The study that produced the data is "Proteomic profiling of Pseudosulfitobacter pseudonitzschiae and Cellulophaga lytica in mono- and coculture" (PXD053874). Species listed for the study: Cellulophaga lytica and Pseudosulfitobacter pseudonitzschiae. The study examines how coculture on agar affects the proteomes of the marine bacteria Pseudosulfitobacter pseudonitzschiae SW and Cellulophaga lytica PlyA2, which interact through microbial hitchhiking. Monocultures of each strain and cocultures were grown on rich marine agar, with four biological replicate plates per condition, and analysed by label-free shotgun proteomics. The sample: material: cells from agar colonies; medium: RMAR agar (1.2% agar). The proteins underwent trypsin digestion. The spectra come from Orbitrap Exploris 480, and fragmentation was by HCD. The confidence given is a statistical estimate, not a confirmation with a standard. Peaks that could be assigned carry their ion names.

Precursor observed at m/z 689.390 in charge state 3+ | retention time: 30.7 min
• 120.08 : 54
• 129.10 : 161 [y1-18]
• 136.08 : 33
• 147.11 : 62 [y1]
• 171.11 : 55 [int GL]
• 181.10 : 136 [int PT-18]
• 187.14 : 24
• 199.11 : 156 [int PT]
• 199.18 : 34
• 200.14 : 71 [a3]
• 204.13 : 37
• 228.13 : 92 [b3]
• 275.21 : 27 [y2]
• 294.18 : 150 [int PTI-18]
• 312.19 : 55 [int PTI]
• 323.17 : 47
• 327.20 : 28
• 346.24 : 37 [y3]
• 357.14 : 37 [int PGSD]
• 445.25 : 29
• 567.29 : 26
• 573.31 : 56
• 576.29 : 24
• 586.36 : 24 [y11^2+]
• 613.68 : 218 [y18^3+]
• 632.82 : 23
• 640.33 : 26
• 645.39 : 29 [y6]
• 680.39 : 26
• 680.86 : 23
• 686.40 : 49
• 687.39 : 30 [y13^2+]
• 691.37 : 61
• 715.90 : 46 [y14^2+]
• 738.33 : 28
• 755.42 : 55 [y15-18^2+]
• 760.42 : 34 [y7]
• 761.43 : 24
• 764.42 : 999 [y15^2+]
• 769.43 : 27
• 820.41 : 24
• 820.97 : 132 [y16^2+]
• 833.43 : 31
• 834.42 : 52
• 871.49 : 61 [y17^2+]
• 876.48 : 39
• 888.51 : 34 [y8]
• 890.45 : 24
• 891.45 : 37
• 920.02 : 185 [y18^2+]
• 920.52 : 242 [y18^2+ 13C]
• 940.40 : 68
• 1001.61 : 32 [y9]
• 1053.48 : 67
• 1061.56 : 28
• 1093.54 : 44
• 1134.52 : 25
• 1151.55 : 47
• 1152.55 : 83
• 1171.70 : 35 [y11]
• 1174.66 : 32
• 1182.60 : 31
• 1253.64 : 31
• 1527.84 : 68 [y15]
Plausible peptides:
* AGVPTIPGSDGLLKDVAEAKK - near certain
PTMs: none
Molecular formula: C91H156N24O30
Monoisotopic mass: 2065.1419 Da
Explained intensity: 71%
Protein match: Biotin carboxylase (Celly_1266, F0RGR5)
Location: 126-146
Taxon: Cellulophaga lytica
Precursor neutral mass: 2065.148 Da